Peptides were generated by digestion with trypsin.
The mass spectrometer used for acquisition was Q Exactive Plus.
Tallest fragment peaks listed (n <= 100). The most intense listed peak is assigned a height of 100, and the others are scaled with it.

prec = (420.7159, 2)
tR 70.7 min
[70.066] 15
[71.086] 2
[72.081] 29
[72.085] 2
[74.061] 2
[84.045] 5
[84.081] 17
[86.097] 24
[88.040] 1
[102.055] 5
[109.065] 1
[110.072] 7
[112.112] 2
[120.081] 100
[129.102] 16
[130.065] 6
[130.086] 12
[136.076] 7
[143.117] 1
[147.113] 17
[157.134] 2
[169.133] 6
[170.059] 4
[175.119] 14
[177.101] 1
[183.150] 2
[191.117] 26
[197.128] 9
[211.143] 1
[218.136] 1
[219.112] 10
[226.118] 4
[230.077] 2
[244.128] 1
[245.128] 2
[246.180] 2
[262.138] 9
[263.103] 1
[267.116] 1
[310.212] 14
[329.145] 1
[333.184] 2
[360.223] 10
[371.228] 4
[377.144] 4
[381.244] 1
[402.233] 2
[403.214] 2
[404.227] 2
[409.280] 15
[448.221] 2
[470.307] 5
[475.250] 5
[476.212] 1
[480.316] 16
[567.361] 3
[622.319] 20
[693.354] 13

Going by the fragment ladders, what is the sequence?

The precursor at m/z 420.7159, charge 2+, has a neutral mass of 839.417 Da.

The y ions, taken from the C-terminus, build up from water plus a proton (19.018):
y1 147.113: +128.095 = K
y2 246.180: +99.067 = V
y(n) 360.223: +114.043 = a gap consistent with N, or G + G
y(n) 475.250: +115.027 = D
y(n) 622.319: +147.069 = F
y(n) 693.354: +71.035 = A
From the last y ion to the intact peptide (MH+): 147.07 = F

Partial sequence: FAFD{114.043}VK.

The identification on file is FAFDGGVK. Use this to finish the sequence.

The gap of 114.043 is GG, calculated 114.043.
Its calculated mass is 839.418 Da, and the precursor gives 839.417.

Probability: 99%
Peak identities: 147.11 = y1 +K, 246.18 = y2 +V, 360.22 = y4 +GG, 475.25 = y5 +D, 622.32 = y6 +F, 693.35 = y7 +A, 219.11 = b2 +FA, 129.10 = y1-H2O, 130.09 = y1-NH3, 191.12 = a2, 230.08 = DGG internal, 263.10 = FD internal, 329.15 = DGGV internal, 377.14 = FDGG internal, 72.08 = imm. V, 84.08 = imm. K-NH3, 88.04 = imm. D, 120.08 = imm. F